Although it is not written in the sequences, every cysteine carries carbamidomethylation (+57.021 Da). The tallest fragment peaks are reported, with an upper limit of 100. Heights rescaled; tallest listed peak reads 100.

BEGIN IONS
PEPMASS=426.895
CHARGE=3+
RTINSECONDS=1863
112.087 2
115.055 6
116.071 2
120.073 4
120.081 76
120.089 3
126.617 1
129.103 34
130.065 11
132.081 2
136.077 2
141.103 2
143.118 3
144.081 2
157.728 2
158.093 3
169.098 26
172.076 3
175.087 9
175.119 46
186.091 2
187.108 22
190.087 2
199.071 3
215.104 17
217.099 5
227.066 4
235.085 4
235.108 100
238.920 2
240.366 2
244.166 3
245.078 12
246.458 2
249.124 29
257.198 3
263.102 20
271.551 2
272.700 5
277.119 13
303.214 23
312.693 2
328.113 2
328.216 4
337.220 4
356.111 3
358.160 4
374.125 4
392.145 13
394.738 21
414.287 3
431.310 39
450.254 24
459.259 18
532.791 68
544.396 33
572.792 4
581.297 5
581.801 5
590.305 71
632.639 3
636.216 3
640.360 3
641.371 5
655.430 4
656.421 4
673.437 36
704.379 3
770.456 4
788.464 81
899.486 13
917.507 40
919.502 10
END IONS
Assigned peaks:
| m/z | ion |
|---|---|
| 112.087 | immonium R-NH3 |
| 120.081 | immonium F |
| 158.093 | y1-NH3 |
| 175.119 | y1 |
| 187.108 | a2 |
| 215.104 | b2 |
| 227.066 | int(ED-H2O) |
| 235.108 | int(DF-CO) |
| 245.078 | int(ED) |
| 249.124 | int(FE-CO) |
| 257.198 | int(KK) |
| 263.102 | int(DF) |
| 272.700 | y4++ |
| 277.119 | int(FE) |
| 303.214 | y2 |
| 328.216 | y5-H2O++ |
| 337.220 | y5++ |
| 358.160 | int(DEI) |
| 392.145 | int(DFE) |
| 394.738 | y6++ |
| 414.287 | y3-NH3 |
| 431.310 | y3 |
| 450.254 | y7-H2O++ |
| 459.259 | y7++ |
| 532.791 | y8++ |
| 544.396 | y4 |
| 581.297 | y9-H2O++ |
| 581.801 | y9-H2O++ isotope |
| 590.305 | y9++ |
| 655.430 | y5-H2O |
| 673.437 | y5 |
| 770.456 | y6-H2O |
| 788.464 | y6 |
| 917.507 | y7 |
Peptide: VDFEDEIKKR - very strong
Calculated monoisotopic mass: 1277.6616 Da
Share of listed intensity explained: 81%
Cleavages seen: 9 of 9
Species: Homo sapiens
Observed mass: 1277.663 Da
Stretches of unproven order: none

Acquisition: Species: Homo sapiens. Peptides were produced with trypsin as the protease. The fragments were produced by HCD.